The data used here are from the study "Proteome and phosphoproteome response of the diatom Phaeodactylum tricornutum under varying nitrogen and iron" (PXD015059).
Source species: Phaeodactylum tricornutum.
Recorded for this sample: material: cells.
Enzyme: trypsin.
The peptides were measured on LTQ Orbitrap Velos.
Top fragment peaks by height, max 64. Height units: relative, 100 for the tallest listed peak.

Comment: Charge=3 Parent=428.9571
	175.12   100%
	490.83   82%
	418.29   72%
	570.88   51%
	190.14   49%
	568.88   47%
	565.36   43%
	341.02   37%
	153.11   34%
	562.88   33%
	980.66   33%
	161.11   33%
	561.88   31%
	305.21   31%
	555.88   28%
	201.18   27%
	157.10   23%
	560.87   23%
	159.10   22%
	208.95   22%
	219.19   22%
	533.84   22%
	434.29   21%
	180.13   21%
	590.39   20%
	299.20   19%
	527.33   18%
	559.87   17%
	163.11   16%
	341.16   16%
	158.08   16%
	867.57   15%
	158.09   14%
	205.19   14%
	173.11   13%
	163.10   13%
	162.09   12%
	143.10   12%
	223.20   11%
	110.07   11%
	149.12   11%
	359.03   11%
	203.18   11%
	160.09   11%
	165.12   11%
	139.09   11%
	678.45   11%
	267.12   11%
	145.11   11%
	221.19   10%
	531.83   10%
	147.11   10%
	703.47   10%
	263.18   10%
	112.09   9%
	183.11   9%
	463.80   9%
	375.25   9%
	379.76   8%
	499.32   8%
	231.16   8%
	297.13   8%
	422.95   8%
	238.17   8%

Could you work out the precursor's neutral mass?
Evaluating 3 × (m/z − 1.00728) gives 1283.849 Da.

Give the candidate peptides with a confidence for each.
[iTRAQ8plex]-RVVVPAALR (prob. 85%)

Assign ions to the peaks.
y1 175.12 | y3++ 180.13 | y5 527.33 | b1++ 231.16 | b4++ 379.76 | b6++ 463.80 | b7++ 499.32 | b8++ 555.88 | y1-NH3 158.09 | p-H2O+++ 422.95 | imm(R-NH3) 112.09

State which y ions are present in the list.
y1, y3 and y5.

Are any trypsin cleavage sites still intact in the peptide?
1 skipped, after R1.

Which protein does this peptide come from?
Uncharacterized protein (PHATRDRAFT_25375, B7FSS8), residues 117 to 125.

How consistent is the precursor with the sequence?
The m/z should be 428.9521 in theory, so the error is +11.7 ppm.